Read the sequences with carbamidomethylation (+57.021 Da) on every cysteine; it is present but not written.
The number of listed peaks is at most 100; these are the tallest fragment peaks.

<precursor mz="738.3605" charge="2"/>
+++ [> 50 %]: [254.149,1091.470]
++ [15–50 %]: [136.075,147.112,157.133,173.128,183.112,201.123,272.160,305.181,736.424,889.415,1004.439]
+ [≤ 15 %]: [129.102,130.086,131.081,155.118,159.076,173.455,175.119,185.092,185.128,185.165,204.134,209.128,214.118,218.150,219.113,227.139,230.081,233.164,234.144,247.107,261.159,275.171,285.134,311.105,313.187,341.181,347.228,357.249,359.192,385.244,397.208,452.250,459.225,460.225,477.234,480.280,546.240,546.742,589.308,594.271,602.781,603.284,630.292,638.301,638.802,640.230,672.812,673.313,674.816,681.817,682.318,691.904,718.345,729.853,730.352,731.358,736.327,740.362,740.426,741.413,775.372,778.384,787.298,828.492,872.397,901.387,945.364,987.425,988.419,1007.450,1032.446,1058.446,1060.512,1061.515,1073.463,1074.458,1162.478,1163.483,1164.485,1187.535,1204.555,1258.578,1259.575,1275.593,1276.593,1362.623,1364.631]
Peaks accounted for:
* 147.112 = y1 +K
* 218.150 = y2 +A
* 305.181 = y3 +S
* 452.250 = y4 +F
* 589.308 = y5 +H
* 718.345 = y6 +E
* 775.372 = y7 +G
* 889.415 = y8 +N
* 1004.439 = y9 +D
* 1091.470 = y10 +S
* 546.240 = y10(2+)
* 1204.555 = y11 +L
* 602.781 = y11(2+)
* 1275.593 = y12 +A
* 638.301 = y12(2+)
* 1362.623 = y13 +S
* 681.817 = y13(2+)
* 201.123 = b2 +IS
* 272.160 = b3 +A
* 385.244 = b4 +L
* 1258.578 = b12
* 129.102 = y1-18
* 130.086 = y1-17
* 1073.463 = y10-18
* 1187.535 = y11-17
* 594.271 = y11-17(2+)
* 672.812 = y13-18(2+)
* 183.112 = b2-18
* 254.149 = b3-18
* 740.362 = b8-18
* 1007.450 = b10-17
* 173.128 = a2
* 357.249 = a4
* 131.081 = internal-SA-28
* 157.133 = internal-AL-28
* 159.076 = internal-SA
* 185.128 = internal-AL
* 285.134 = internal-HF
* 359.192 = internal-SALS
* 546.742 = y10(2+) 13C
* 603.284 = y11(2+) 13C
* 673.313 = y13-18(2+) 13C
* 682.318 = y13(2+) 13C
* 1259.575 = b12 13C
* 1276.593 = y12 13C
Top candidate: ISALSDNGEHFSAK
Estimated probability: 99%
Calculated mass: 1474.7052 Da | Precursor error: +0.8 ppm | Backbone bonds with an ion: 13 of 13 | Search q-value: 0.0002 | Taxon: Escherichia coli | Precursor neutral mass: 1474.706 Da | Residues whose order the peaks leave open: none

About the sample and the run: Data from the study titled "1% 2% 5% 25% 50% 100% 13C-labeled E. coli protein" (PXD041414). The origin of the sample is Escherichia coli. Sample conditions: material: cells; medium: M9 minimal medium with glucose; extract: TCA-acetone protein extract, FASP tryptic digest; treatment: 13C-glucose labelling; dose: 5% 13C atom abundance. enzyme=trypsin. Run on Orbitrap Fusion, fragmented with HCD.